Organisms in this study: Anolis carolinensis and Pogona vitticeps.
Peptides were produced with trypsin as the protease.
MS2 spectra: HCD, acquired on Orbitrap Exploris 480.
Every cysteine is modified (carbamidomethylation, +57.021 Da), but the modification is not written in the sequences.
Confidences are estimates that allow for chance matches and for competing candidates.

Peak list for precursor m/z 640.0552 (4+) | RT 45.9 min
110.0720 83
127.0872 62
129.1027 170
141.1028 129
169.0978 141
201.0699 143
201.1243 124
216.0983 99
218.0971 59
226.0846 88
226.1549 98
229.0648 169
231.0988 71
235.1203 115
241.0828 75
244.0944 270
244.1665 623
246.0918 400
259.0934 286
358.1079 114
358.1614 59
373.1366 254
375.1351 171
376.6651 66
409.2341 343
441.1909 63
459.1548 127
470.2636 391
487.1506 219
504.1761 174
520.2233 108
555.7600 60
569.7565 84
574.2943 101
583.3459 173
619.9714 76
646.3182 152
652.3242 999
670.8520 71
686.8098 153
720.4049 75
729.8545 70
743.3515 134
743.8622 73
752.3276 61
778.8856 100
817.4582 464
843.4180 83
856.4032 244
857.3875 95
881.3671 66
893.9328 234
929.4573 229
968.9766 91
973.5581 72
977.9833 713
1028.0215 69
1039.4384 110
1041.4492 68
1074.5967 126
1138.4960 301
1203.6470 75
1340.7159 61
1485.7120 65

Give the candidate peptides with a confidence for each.
MNEEVPATESEHETGVPHLPEPK (confident)

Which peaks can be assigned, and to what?
244.1665: y2 +PK, 470.2636: y4 +PE, 583.3459: y5 +L, 720.4049: y6 +H, 817.4582: y7 +P, 409.2341: y7²⁺, 973.5581: y9 +GV, 1074.5967: y10 +T, 1203.6470: y11 +E, 1340.7159: y12 +H, 670.8520: y12²⁺, 778.8856: y14²⁺ +SE, 843.4180: y15²⁺ +E, 893.9328: y16²⁺ +T, 929.4573: y17²⁺ +A, 619.9714: y17³⁺, 977.9833: y18²⁺ +P, 652.3242: y18³⁺, 246.0918: b2 +MN, 375.1351: b3 +E, 504.1761: b4 +E, 129.1027: y1-H2O, 226.1549: y2-H2O, 968.9766: y18-H2O²⁺, 229.0648: b2-NH3, 358.1079: b3-NH3, 487.1506: b4-NH3, 218.0971: a2, 141.1028: int. PA-CO, 169.0978: int. PA, 216.0983: int. NE-CO, 226.0846: int. NE-H2O, 231.0988: int. TE, 235.1203: int. PH, 241.0828: int. EE-H2O, 244.0944: int. NE, 259.0934: int. EE, 358.1614: int. EEV, 373.1366: int. NEE, 110.0720: Imm-H

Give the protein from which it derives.
T-kininogen 1-like (LOC110088341, A0A6J0V005, Pogona vitticeps), residues 486 to 508.

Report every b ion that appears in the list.
b2, b3 and b4.